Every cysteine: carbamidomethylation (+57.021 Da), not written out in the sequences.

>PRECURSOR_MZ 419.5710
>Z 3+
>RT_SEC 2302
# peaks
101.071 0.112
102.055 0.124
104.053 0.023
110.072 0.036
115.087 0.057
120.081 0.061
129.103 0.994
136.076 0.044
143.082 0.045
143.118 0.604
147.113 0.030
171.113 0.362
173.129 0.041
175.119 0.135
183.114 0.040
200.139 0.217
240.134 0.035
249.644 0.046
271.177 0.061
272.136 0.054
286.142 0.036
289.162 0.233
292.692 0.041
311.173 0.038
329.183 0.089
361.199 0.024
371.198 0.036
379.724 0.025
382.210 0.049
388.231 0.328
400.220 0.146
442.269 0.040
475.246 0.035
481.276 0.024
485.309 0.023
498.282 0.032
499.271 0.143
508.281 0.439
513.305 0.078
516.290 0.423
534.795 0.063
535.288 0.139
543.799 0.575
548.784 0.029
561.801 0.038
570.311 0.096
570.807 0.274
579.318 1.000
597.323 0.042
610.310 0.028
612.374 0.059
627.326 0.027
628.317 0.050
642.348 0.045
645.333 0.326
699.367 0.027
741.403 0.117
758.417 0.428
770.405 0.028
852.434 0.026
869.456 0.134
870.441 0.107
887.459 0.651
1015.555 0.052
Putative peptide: VAAKELEQVNR (confidence 99%)
Calculated monoisotopic mass: 1255.6884 Da
Precursor mass error: +2.2 ppm
Bonds covered: 10 of 10
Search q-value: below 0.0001
Labelled peaks: immonium Q = 101.071; immonium E = 102.055; internal AA-CO = 115.087; internal AA = 143.082; a2 = 143.118; b2 = 171.113; y1 = 175.119; internal AK = 200.139; internal AAK = 271.177; y2-NH3 = 272.136; y2 = 289.162; internal AKE-H2O = 311.173; internal AKE = 329.183; y3 = 388.231; internal AAKE = 400.220; internal AKEL = 442.269; b5-H2O = 481.276; y4-H2O = 498.282; y8++ = 508.281; y4 = 516.290; y9-H2O++ = 534.795; y9-NH3++ = 535.288; y9++ = 543.799; y10-H2O++ = 570.311; y10-NH3++ = 570.807; y10++ = 579.318; b6 = 612.374; y5-H2O = 627.326; y5 = 645.333; y6 = 758.417; y7-NH3 = 870.441; y7 = 887.459; y8 = 1015.555

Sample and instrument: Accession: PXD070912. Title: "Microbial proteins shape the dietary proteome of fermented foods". Conditions of this sample: material: tempeh; extract: SDS lysate, S-Trap tryptic peptides. The proteins were cleaved with trypsin. Instrument and fragmentation method: Orbitrap Exploris 480, HCD.